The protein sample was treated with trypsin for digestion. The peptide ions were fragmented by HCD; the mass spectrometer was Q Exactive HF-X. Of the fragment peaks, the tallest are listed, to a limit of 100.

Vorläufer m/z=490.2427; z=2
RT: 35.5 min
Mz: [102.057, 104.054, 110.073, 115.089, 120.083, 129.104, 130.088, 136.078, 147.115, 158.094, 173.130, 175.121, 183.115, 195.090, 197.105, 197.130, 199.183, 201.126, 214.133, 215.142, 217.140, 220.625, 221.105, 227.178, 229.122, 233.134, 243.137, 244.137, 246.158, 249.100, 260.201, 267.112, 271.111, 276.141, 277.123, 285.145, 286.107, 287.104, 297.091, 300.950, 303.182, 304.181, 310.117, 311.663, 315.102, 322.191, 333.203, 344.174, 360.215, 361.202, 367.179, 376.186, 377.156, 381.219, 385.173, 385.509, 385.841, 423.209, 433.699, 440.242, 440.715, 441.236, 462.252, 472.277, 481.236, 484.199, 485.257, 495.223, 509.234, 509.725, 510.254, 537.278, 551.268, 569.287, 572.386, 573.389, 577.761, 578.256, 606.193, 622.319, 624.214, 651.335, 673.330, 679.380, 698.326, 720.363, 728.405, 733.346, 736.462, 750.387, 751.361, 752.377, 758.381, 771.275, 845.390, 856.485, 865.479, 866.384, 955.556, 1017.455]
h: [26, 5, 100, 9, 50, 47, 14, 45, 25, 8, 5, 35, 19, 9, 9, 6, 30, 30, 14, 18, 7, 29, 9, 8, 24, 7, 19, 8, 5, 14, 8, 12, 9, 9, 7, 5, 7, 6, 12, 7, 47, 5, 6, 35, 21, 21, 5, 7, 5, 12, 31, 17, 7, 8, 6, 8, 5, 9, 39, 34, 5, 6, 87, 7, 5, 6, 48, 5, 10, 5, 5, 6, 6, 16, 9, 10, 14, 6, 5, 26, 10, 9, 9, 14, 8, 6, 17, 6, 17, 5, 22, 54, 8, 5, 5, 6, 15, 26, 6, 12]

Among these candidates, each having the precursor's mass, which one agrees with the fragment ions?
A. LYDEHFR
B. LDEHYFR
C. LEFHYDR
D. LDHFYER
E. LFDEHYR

(B)
Totals of matched b and y ions: 4 for A, 11 for B, 4 for C, 6 for D and 4 for E.

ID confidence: 0.99
What each peak is:
102.057	E immonium
110.073	H immonium
120.083	F immonium
136.078	Y immonium
158.094	y1-NH3
175.121	y1
201.126	a2
229.122	b2
304.181	y2-H2O
311.663	y4++
322.191	y2
367.179	y5-H2O++
376.186	y5++
433.699	y6++
481.236	precursor-H2O++
485.257	y3
495.223	b4
622.319	y4
733.346	y5-H2O
751.361	y5
866.384	y6